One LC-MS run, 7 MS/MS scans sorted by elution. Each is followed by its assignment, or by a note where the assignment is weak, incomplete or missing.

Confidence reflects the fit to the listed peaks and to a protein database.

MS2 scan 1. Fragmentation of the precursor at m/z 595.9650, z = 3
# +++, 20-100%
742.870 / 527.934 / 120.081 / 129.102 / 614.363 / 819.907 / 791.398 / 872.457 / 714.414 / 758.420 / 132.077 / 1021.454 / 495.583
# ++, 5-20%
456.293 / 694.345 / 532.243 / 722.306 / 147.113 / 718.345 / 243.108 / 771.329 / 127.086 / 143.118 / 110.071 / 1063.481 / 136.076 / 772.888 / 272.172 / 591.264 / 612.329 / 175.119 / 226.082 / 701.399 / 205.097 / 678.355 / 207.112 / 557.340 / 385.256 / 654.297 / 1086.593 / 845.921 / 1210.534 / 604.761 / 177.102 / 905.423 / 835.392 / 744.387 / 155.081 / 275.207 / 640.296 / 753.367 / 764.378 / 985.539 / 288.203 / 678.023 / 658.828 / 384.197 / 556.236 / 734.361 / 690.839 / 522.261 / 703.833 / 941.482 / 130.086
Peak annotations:
147.113 → y1 +K
275.207 → y2 +K
714.414 → y6
985.539 → y8 +RD
658.828 → y11++ +CMP
694.345 → y12++ +A
742.870 → y13++ +P
495.583 → y13+++
791.398 → y14++ +P
527.934 → y14+++
819.907 → y15++ +G
205.097 → b2 +FG
129.102 → y1-H2O
130.086 → y1-NH3
734.361 → y13-NH3++
177.102 → a2
120.081 → F immonium
Possible sequences:
1. FGPPACMPRDPENVKK (99%)
Modifications: none; Calculated monoisotopic mass: 1784.8702 Da; Error: +1.7 ppm; Bonds covered: 9 of 15; From protein: Enterotoxin (Amuc_0216, B2UMB0)
Likely co-fragmented peptide: AVGELMANQCR [z=2] - y1 175.119, y5 591.264, y6 722.306, y7 835.392, y9 1021.454

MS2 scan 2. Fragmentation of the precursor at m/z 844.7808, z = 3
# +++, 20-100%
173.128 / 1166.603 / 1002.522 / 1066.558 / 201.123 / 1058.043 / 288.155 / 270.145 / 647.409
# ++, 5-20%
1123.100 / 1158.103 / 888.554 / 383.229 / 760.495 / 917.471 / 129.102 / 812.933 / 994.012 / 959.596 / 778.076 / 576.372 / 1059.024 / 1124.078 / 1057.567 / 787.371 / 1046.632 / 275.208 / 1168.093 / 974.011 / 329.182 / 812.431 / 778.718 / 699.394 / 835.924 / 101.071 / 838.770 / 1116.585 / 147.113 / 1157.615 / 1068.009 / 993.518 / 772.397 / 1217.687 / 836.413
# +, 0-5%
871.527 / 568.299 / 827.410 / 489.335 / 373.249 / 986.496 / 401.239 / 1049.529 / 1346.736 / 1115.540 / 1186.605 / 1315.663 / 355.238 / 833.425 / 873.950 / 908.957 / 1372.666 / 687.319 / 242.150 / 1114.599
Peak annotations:
147.113 → y1 +K
275.208 → y2 +K
489.335 → y4 +TL
576.372 → y5 +S
647.409 → y6 +A
760.495 → y7 +L
888.554 → y8 +Q
959.596 → y9 +A
1046.632 → y10 +S
1217.687 → y12 +GN
1346.736 → y13 +E
873.950 → y16++ +RED
917.471 → y17++ +S
974.011 → y18++ +I
1002.522 → y19++ +G
1066.558 → y20++ +Q
1123.100 → y21++ +I
1166.603 → y22++ +S
778.076 → y22+++
201.123 → b2 +SI
288.155 → b3 +S
401.239 → b4 +I
699.394 → b7 +QGI
1186.605 → b11
1315.663 → b12 +E
1372.666 → b13 +G
787.371 → b15++ +NS
129.102 → y1-H2O
871.527 → y8-NH3
908.957 → y17-NH3++
993.518 → y19-H2O++
994.012 → y19-NH3++
1058.043 → y20-NH3++
1157.615 → y22-H2O++
1158.103 → y22-NH3++
270.145 → b3-H2O
383.229 → b4-H2O
568.299 → b6-H2O
173.128 → a2
838.770 → precursor-H2O+++
242.150 → int IQ
329.182 → int SIQ
101.071 → Q immonium
Possible sequences:
1. SISIQGISREDEGNSAQLASTLKK (99%)
Modifications: none; Calculated monoisotopic mass: 2531.3191 Da; Error: +0.6 ppm; Bonds covered: 19 of 23; From protein: Periplasmic solute binding protein (Amuc_0053, B2ULB0)

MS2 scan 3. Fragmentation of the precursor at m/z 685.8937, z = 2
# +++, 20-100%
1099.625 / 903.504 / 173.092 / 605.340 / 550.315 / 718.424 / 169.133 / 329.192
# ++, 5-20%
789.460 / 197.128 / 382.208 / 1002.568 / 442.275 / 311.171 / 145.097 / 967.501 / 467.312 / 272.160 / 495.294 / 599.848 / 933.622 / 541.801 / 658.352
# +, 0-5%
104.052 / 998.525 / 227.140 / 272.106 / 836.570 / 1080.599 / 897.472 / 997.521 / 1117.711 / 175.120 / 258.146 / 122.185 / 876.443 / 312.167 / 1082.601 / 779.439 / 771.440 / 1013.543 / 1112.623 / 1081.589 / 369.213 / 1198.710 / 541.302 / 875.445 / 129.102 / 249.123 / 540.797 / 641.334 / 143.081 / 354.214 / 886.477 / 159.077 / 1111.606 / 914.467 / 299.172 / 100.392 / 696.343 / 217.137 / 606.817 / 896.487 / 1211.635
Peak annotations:
175.120 → y1 +R
329.192 → y3 +PG
442.275 → y4 +L
605.340 → y5 +Y
718.424 → y6 +L
789.460 → y7 +A
903.504 → y8 +N
1002.568 → y9 +V
1099.625 → y10 +P
550.315 → y10++
599.848 → y11++ +V
173.092 → b2 +TA
272.160 → b3 +V
369.213 → b4 +P
312.167 → y3-NH3
886.477 → y8-NH3
1082.601 → y10-NH3
541.801 → y10-NH3++
145.097 → a2
169.133 → int VP-CO
197.128 → int VP
299.172 → int NAL
311.171 → int PVN
382.208 → int PVNA
495.294 → int PVNAL
658.352 → int PVNALY
Possible sequences:
1. TAVPVNALYLPGR (99%)
Modifications: none; Calculated monoisotopic mass: 1369.7718 Da; Error: +0.8 ppm; Bonds covered: 10 of 12; From protein: Thiol:disulfide interchange protein-like protein (Amuc_0343, B2UMX6)

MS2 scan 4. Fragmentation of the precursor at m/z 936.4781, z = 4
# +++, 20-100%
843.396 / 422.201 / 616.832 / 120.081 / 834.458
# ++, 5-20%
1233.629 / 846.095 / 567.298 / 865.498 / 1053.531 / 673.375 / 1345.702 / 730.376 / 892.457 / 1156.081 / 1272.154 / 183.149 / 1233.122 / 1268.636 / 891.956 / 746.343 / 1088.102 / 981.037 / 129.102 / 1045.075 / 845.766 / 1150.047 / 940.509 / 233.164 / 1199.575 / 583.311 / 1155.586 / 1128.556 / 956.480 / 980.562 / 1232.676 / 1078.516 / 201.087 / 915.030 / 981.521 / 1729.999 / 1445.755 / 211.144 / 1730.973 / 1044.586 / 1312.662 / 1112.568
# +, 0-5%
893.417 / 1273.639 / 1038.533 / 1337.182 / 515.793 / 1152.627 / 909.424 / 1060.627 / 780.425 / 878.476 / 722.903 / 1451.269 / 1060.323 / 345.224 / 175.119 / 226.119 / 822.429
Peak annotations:
175.119 → y1 +R
345.224 → y3 +AV
746.343 → y7
843.396 → y8 +P
422.201 → y8++
956.480 → y9 +I
1053.531 → y10 +P
891.956 → y16++
1150.047 → y21++
1199.575 → y22++ +V
201.087 → b2 +EA
834.458 → b7
515.793 → b9++ +PV
567.298 → b10++ +C
616.832 → b11++ +V
673.375 → b12++ +L
722.903 → b13++ +V
780.425 → b14++ +D
1272.154 → b23++
822.429 → b15-NH3++
1337.182 → b24-NH3++
183.149 → int IP-CO
211.144 → int IP
583.311 → int PKEID
730.376 → int PKEIDF
120.081 → F immonium
892.457 → y16++ M+1
Possible sequences:
1. EAHRLNIPVCVLVDTNADPKEIDFPIPGNDDAVR (90%)
Modifications: none; Calculated monoisotopic mass: 3741.8785 Da; Error: +1.3 ppm; Bonds covered: 16 of 33; From protein: Small ribosomal subunit protein uS2 (rpsB, B2UPX6)

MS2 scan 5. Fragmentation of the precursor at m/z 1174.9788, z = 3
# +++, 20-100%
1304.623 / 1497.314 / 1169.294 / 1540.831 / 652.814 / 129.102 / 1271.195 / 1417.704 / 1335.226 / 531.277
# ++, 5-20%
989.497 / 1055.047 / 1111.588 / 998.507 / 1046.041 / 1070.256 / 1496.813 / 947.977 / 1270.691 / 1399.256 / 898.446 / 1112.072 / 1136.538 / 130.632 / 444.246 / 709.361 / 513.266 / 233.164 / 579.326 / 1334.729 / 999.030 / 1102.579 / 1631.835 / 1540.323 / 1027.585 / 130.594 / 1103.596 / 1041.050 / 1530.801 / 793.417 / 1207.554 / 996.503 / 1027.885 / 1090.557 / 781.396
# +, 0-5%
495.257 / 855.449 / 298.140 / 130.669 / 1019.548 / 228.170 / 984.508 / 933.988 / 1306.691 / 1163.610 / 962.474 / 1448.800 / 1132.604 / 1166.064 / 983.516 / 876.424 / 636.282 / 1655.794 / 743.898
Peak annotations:
1019.548 → y10
743.898 → y14++
1027.585 → y19++
1270.691 → y23++
1334.729 → y25++ +GA
1496.813 → y28++ +PVQ
1540.323 → y29++ +S
444.246 → b4
531.277 → b5 +S
855.449 → b8 +PVQ
983.516 → b10 +GA
298.140 → b3-H2O
513.266 → b5-H2O
1169.294 → precursor-NH3+++
1271.195 → y23++ M+1
Possible sequences:
1. ESVKSPVQGAPLEFQLNLVPVRDALKSAAESSR (60%)
2. something unlisted (40%)
Likely co-fragmented peptide: FICSNAGLRQKVEDYAVTILPAGGNDVDLYQR [z=3] - y4 579.326, b6 636.282, y6 793.417, y10 1136.538, y12 1304.623, y13 1417.704, y15 1631.835

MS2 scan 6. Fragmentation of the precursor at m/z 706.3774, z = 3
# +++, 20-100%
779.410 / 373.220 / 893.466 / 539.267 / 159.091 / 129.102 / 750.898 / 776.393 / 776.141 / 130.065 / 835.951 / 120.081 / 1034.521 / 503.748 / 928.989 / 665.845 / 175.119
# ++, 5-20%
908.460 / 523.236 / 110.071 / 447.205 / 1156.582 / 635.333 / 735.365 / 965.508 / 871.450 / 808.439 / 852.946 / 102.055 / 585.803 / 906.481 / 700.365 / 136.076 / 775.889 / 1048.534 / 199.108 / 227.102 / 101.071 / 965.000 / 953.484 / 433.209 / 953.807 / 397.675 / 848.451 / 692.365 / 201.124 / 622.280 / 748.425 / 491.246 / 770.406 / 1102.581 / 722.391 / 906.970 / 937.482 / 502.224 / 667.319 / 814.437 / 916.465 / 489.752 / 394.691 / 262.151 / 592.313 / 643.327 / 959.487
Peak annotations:
175.119 → y1 +R
491.246 → y4 +GQM
622.280 → y5 +M
735.365 → y6 +I
848.451 → y7 +I
1048.534 → y9 +AE
808.439 → y14++
937.482 → y16++ +EE
502.224 → b4
635.333 → b11++
748.425 → b13++ +II
906.481 → b16++ +MGQ
959.487 → y8-H2O
928.989 → y16-NH3++
700.365 → precursor-H2O+++
101.071 → Q immonium
102.055 → E immonium
Possible sequences:
1. SREEIRNLAAEIIMGQMR (90%)
Modifications: none; Calculated monoisotopic mass: 2116.0881 Da; Error: +10.5 ppm; Bonds covered: 9 of 17; From protein: Band 7 protein (Amuc_0578, B2UPD8)

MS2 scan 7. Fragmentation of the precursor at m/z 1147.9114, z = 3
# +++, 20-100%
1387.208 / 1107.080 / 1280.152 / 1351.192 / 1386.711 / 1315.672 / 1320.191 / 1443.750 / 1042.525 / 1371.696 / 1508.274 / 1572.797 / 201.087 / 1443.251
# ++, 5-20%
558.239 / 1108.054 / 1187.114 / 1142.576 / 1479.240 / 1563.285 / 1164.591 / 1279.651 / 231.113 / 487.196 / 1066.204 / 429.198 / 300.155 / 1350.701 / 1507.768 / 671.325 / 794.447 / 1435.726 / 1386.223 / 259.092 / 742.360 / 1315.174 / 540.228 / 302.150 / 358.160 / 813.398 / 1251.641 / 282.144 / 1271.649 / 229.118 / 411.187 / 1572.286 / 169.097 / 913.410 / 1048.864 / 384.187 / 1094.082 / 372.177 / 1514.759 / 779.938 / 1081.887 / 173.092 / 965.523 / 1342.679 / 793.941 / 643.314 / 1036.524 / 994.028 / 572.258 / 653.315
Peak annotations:
793.941 → y14++
1279.651 → y22++
1315.174 → y23++ +A
1350.701 → y24++ +A
1386.223 → y25++ +A
201.087 → b2 +EA
300.155 → b3 +V
429.198 → b4 +E
558.239 → b5 +E
671.325 → b6 +L
742.360 → b7 +A
813.398 → b8 +A
1563.285 → y28-NH3++
282.144 → b3-H2O
411.187 → b4-H2O
540.228 → b5-H2O
653.315 → b6-H2O
173.092 → a2
794.447 → y14++ M+1
Possible sequences:
1. EAVEELAAAGEWQELNDRFYKTLAFGTGGLR (90%)
Modifications: none; Calculated monoisotopic mass: 3440.7001 Da; Error: +3.6 ppm; Bonds covered: 9 of 30; From protein: Phosphoglucomutase/phosphomannomutase alpha/beta/alpha domain I (Amuc_0155, B2ULV5)

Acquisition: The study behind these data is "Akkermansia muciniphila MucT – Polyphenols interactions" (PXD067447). The sample comes from Akkermansia muciniphila ATCC BAA-835. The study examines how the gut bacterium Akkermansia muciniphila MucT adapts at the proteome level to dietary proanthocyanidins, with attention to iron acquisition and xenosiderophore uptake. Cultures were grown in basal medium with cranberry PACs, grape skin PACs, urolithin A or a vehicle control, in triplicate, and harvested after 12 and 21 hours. The sample: strain: MucT (ATCC BAA-835); material: cells; medium: basal medium; treatment: vehicle control; time: 21 h. The digestion used trypsin. Instrument = Orbitrap Exploris 480; fragmentation = HCD.